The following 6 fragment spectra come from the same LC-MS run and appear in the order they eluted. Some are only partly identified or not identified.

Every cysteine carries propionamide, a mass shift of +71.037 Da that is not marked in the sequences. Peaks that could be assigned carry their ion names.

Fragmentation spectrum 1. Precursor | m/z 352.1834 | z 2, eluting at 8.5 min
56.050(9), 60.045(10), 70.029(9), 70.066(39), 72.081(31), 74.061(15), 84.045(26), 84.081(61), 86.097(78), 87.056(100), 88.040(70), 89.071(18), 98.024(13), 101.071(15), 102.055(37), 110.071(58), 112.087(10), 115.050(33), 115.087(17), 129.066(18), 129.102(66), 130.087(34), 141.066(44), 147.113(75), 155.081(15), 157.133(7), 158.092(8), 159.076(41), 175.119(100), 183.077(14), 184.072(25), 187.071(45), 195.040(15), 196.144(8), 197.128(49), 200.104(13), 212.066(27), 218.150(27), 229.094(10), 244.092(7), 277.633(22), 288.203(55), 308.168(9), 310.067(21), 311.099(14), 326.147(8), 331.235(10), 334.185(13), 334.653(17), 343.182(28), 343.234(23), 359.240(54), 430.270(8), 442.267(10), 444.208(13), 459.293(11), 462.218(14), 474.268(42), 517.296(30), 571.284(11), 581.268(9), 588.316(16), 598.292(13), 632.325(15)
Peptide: none found

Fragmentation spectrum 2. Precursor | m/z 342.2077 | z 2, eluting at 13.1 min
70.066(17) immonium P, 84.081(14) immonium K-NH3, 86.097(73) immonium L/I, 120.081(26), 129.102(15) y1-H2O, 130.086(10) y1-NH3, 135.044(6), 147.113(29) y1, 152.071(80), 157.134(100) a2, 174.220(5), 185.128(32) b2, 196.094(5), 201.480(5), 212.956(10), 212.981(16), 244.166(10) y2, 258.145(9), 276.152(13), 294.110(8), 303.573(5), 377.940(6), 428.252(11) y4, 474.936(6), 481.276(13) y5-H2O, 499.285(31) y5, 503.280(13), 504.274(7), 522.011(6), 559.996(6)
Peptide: ALASPPK
Est. probability: 70%

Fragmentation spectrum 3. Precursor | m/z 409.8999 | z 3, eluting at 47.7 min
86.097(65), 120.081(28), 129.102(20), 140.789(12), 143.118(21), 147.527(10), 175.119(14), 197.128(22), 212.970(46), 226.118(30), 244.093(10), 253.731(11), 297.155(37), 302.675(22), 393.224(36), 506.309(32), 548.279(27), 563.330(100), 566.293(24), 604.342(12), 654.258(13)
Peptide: unknown

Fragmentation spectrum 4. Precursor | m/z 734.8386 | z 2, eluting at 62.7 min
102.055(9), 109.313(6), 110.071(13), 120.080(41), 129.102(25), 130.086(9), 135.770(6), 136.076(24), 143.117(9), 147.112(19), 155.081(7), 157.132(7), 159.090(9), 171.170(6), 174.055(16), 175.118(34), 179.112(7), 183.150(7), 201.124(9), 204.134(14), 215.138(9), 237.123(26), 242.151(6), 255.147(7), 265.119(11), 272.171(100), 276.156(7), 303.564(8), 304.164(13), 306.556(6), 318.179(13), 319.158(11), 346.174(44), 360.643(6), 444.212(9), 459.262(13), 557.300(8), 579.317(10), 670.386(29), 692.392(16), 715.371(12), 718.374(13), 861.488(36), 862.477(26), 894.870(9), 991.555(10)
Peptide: unidentified

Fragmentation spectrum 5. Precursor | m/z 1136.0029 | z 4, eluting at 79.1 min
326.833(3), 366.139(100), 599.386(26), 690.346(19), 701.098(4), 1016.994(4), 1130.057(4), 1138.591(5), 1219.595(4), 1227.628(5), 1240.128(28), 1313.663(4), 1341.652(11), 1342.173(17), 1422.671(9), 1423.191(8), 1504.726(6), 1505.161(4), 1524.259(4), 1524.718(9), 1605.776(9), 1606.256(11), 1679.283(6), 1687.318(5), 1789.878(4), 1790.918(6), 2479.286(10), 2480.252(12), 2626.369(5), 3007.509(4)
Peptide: no reliable match

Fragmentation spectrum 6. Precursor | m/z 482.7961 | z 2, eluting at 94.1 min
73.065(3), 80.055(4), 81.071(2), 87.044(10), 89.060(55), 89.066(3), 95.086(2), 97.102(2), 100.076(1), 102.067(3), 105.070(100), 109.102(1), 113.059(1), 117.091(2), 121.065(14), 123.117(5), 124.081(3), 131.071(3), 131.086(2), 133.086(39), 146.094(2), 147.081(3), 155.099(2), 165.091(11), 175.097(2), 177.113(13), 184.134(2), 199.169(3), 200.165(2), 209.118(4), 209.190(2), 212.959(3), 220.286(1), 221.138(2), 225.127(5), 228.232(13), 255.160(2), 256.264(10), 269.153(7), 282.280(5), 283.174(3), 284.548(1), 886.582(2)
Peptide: no reliable match

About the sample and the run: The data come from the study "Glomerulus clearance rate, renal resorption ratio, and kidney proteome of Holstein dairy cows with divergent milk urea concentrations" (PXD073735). The sample derives from Bos taurus. Recorded for this sample: strain: German Holstein; material: kidney cortex and medulla; medium: total mixed ration, 15% crude protein. Proteins were digested with trypsin. The measurements were made on Q Exactive HF.